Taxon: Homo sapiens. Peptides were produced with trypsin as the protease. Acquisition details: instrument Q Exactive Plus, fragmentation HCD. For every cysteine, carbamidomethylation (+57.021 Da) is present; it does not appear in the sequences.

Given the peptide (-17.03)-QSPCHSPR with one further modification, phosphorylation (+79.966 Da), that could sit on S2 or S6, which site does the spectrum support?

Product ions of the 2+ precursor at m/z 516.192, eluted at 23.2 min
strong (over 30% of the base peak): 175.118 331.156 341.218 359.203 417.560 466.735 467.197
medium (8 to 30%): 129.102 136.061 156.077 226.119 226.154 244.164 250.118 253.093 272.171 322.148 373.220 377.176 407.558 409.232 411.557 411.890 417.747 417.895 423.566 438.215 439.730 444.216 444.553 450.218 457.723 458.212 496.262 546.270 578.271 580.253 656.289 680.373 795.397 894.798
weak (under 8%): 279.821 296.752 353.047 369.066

Ion(s) y3 at 359.203, y6^2 at 377.176 and y4 at 496.262: match for S2, no match for S6. Modified at S2: (-17.03)-QS(+79.97)PCHSPR.

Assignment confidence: confident
Interpreted peaks: 175.118 [y1], 272.171 [y2], 322.148 [internal HSP], 359.203 [y3], 377.176 [y6^2], 467.197 [parent-H3PO4^2], 496.262 [y4], 656.289 [y5]